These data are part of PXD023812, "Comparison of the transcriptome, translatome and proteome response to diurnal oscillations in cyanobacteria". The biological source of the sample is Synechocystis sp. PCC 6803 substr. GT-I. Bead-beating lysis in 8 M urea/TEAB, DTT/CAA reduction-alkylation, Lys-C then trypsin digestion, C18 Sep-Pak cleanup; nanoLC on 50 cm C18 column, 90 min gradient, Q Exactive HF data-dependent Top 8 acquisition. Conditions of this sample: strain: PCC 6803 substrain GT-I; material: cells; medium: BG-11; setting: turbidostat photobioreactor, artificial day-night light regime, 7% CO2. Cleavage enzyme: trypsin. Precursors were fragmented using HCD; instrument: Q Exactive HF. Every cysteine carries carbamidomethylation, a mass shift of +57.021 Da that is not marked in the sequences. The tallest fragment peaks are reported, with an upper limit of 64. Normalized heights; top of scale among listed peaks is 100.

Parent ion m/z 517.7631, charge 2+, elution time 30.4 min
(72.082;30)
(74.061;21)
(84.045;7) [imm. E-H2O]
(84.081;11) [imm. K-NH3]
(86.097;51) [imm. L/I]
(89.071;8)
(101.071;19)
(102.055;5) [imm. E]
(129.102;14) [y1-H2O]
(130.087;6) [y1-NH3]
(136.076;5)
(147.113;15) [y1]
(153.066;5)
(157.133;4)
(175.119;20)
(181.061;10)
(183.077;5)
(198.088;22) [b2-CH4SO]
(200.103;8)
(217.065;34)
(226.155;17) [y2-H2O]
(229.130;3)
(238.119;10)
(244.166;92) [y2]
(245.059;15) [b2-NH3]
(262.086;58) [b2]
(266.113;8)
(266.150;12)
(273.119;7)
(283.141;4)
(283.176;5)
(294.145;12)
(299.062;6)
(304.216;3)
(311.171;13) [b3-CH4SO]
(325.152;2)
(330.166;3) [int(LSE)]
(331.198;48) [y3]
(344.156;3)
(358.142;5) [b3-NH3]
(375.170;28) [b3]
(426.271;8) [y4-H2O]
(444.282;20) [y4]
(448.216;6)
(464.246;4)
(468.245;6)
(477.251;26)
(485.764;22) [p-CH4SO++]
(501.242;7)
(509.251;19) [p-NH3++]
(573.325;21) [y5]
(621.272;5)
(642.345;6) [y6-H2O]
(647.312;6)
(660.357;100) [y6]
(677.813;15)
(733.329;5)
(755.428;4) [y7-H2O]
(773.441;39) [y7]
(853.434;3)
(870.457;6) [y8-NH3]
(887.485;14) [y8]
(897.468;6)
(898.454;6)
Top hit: M[+15.9949]NLSELSPK
P(correct): 0.99
Formula: C43H75N11O16S
Calculated monoisotopic mass: 1033.5114 Da
Error: +0.2 ppm
Precursor neutral mass: 1033.512 Da
Stretches of unproven order: none